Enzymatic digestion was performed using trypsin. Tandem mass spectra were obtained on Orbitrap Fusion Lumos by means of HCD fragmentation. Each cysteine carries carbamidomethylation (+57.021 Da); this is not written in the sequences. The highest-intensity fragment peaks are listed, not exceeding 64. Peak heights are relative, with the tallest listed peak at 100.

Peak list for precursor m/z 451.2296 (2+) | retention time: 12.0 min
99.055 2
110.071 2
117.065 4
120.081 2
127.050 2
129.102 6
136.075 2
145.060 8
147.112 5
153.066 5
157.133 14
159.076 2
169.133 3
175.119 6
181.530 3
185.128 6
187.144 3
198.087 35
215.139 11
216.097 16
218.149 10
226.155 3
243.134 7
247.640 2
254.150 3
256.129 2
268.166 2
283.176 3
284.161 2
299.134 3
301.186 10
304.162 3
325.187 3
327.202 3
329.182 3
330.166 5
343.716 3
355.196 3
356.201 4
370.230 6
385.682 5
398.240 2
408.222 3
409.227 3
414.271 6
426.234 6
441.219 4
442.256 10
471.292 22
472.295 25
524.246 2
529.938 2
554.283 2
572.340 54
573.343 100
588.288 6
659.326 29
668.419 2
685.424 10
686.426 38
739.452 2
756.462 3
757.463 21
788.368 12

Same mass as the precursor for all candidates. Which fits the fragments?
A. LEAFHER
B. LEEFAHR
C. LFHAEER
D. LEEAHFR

A fits best.

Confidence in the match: high, 99%
Labelled peaks:
175.12 → y1
304.16 → y2
441.22 → y3
588.29 → y4
659.33 → y5
330.17 → y5²⁺
788.37 → y6
243.13 → b2
385.68 → y6-H2O²⁺
215.14 → a2
110.07 → imm. H
120.08 → imm. F
Looks chimeric with: GSAITGPVAK, 2+, precursor 450.76. Ions: b2 145.06, y1 147.11, b3 216.10, y2 218.15, b4 329.18, y4 414.27, y5 471.29, y6 572.34, y7 685.42, y8 756.46